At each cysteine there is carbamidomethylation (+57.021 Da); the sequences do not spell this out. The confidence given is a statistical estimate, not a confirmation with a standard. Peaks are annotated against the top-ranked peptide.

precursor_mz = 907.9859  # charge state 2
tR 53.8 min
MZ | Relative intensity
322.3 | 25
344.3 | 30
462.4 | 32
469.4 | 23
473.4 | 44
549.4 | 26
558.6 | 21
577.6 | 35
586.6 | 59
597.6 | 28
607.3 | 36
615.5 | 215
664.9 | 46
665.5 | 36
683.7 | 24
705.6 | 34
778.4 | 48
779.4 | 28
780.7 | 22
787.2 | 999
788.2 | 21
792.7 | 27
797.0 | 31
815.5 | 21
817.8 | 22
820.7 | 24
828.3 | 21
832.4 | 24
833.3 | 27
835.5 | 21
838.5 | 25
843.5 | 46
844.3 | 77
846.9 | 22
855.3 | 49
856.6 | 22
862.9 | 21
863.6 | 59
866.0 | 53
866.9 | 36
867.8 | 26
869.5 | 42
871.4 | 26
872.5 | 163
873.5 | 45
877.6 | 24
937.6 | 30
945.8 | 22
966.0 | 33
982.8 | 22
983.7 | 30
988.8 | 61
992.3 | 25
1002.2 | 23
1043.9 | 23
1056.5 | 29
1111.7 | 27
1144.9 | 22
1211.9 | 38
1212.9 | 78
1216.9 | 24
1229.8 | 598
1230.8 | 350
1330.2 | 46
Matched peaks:
- y14++, 787.2
- y11+, 1229.8
- y11+ isotope, 1230.8
- y11++, 615.5
- y8-H2O+, 872.5
- y11-NH3+, 1212.9
- b5+, 586.6
- y8-H2O+ isotope, 873.5
- b6-H2O+, 665.5
- y5+, 577.6
- y6+, 705.6
- y4+, 462.4
- b3-H2O+, 322.3
- b6+, 683.7
- b4-H2O+, 469.4
- b7-NH3+, 780.7
- b9+, 982.8
Proposed peptides: {"EIPFVPNQGQKDTITK": 0.99}
Modified residues: none | Error: -0.1 ppm | Share of listed intensity explained: 65% | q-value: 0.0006 | Taxon: Gallus gallus | Residues whose order the peaks leave open: E1-I2, P3-V5, N7-G9, T13-K16

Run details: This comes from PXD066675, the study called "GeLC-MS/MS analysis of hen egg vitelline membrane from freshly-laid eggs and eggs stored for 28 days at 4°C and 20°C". Material from Gallus gallus was analysed. Recorded for this sample: strain: Lohmann Tradition laying hens; material: egg vitelline membrane; time: 0 days (freshly laid); treatment: none (freshly laid). Digestion was done with trypsin. Which instrument? LTQ Orbitrap Velos. Low-resolution MS/MS; allow 0.5 m/z on fragment masses.